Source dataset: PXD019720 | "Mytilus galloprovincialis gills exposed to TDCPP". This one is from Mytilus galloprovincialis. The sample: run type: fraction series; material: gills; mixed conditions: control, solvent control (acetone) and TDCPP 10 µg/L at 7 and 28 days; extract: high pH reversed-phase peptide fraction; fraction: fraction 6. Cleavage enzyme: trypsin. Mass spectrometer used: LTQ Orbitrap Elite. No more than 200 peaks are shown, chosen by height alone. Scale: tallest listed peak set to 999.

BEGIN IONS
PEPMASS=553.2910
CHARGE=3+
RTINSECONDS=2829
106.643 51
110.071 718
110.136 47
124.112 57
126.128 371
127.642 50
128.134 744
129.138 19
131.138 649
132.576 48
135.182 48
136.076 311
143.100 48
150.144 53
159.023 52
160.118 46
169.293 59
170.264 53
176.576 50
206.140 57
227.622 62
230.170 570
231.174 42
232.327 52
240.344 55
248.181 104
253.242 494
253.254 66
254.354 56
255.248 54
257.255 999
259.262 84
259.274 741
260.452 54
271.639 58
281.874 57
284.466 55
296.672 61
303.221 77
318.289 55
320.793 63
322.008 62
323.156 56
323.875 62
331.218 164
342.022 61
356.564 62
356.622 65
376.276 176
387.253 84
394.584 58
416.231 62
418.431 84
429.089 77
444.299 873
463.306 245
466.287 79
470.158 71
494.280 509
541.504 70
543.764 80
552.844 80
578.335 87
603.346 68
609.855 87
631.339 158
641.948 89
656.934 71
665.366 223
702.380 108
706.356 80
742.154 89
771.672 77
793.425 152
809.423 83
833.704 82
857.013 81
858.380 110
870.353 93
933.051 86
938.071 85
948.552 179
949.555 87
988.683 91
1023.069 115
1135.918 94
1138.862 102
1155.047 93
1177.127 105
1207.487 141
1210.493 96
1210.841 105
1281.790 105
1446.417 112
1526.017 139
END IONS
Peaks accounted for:
reporter ion 128.134
imm. H 110.071
reporter ion 131.138
cleaved tag 230.170
b2 494.280
reporter ion 126.128
imm. Y 136.076
y2 463.306
y4 665.366
y1 376.276
b1 331.218
b3 631.339
y5 793.425
b4 702.380
y3 578.335
a2 466.287
a1 303.221
a3 603.346
cleaved tag 13C 231.174
reporter ion 129.138
Hits:
* (tmt)-TYHAYQSDSK(tmt) (prob. 99%)
Modified residues: a TMT 6/10/11-plex tag on the N-terminus and a TMT 6/10/11-plex tag on K10; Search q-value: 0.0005; Measured neutral mass: 1656.851 Da; Order not fixed by the main ion series: none